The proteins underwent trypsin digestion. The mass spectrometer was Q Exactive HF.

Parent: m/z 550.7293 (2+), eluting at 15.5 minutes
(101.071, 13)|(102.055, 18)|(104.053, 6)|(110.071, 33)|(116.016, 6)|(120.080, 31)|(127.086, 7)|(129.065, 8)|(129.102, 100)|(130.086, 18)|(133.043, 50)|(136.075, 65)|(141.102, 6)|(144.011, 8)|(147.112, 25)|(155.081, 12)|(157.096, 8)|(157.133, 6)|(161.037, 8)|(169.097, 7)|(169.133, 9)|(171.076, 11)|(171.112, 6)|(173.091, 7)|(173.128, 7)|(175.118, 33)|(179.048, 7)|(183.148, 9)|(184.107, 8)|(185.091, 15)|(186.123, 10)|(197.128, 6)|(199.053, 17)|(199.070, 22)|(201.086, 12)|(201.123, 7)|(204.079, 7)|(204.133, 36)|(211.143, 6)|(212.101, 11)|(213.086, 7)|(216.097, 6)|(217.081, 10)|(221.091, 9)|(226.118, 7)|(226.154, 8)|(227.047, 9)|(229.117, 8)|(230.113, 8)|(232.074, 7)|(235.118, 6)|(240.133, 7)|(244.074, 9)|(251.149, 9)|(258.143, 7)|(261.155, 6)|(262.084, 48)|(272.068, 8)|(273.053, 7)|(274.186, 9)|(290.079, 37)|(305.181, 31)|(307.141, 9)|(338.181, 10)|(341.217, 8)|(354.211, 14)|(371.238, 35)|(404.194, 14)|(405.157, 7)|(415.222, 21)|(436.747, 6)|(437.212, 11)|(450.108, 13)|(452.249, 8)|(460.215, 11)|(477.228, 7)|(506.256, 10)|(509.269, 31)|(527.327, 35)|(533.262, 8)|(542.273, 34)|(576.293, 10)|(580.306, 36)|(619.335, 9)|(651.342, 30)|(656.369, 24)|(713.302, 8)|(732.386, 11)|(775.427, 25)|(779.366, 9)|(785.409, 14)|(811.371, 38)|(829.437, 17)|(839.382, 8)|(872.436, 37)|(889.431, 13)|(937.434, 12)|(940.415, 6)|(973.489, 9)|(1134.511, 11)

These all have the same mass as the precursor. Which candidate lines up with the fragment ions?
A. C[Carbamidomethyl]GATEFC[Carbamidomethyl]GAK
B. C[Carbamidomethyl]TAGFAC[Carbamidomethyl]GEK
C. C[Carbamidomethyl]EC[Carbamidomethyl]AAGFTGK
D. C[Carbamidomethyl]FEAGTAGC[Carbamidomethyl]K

It's C: C[Carbamidomethyl]EC[Carbamidomethyl]AAGFTGK. Tally of matched b and y ions: 2 for A, 4 for B, 11 for C and 3 for D.

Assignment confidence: confident, 99%
Marked peaks: 147.112 = y1, 204.133 = y2, 305.181 = y3, 452.249 = y4, 509.269 = y5, 580.306 = y6, 651.342 = y7, 811.371 = y8, 940.415 = y9, 290.079 = b2, 450.108 = b3, 129.102 = y1-H2O, 130.086 = y1-NH3, 186.123 = y2-H2O, 272.068 = b2-H2O, 133.043 = a1, 262.084 = a2, 102.055 = imm E, 120.080 = imm F